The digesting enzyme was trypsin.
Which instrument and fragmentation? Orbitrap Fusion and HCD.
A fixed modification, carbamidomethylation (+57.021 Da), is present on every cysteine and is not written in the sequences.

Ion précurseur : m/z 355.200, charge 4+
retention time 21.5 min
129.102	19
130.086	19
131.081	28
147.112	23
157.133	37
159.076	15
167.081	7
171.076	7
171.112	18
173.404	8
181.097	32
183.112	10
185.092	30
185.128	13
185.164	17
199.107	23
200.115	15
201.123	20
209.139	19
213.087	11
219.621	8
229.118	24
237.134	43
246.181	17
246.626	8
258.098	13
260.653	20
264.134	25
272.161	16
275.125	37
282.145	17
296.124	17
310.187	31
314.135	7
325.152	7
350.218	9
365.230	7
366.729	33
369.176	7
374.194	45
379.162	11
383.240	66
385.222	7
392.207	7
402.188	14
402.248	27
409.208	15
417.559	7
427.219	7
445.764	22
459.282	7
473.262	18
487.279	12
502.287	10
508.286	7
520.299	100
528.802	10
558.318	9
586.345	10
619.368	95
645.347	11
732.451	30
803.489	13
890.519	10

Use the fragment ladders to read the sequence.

The precursor is at m/z 355.200, its charge is 4+, and its neutral mass is 1416.771 Da.

The y ladder begins at 19.018 (water plus a proton) and is read from the C-terminus:
y1 147.112: +128.094 = K
y2 246.181: +99.069 = V
y3 383.240: +137.059 = H
y4 520.299: +137.059 = H
y5 619.368: +99.069 = V
y6 732.451: +113.083 = L/I
y7 803.489: +71.038 = A
y8 890.519: +87.030 = S
Subtract the last y ion from the whole peptide (MH+): 527.26 = a gap of unknown composition

b series, reading in from the N-terminus, initial value a proton (1.007):
b2 229.118: +228.111 = perhaps D + L/I, or E + V, or M + P (order unknown)
b4 427.219: +198.101 = perhaps P + T (order unknown)

b 427.219 plus y 890.519 differs from the neutral mass plus two protons by 101.05 = T

The steps fix [gap 228.111][gap 198.101]TSALVHHVK, where a mass stands for residues that they leave open. Read L as L or I.

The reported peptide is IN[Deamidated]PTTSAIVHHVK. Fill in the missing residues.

Gap 228.111 -> IN[Deamidated] (228.111)
Gap 198.101 -> PT (198.100)
The whole peptide comes to 1416.773 Da, against 1416.771 measured.

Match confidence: probable
Peak identities:
* 129.10 = y1-H2O
* 130.09 = y1-NH3
* 131.08 = internal SA-CO
* 147.11 = y1
* 157.13 = internal AI-CO
* 159.08 = internal SA
* 171.11 = internal PT-CO
* 181.10 = internal PT-H2O
* 185.09 = internal N[Deamidated]P-CO
* 185.13 = internal AI
* 199.11 = internal PT
* 201.12 = a2
* 209.14 = internal VH-CO
* 213.09 = internal N[Deamidated]P
* 229.12 = b2
* 237.13 = internal VH
* 246.18 = y2
* 260.65 = y4++
* 272.16 = internal SAI
* 275.13 = internal HH
* 296.12 = internal N[Deamidated]PT-H2O
* 310.19 = y5++
* 314.14 = internal N[Deamidated]PT
* 350.22 = internal IVH
* 365.23 = y3-H2O
* 366.73 = y6++
* 374.19 = internal VHH
* 383.24 = y3
* 402.25 = y7++
* 409.21 = b4-H2O
* 427.22 = b4
* 445.76 = y8++
* 473.26 = precursor+++
* 487.28 = y9-H2O++
* 502.29 = y4-H2O
* 520.30 = y4
* 619.37 = y5
* 732.45 = y6
* 803.49 = y7
* 890.52 = y8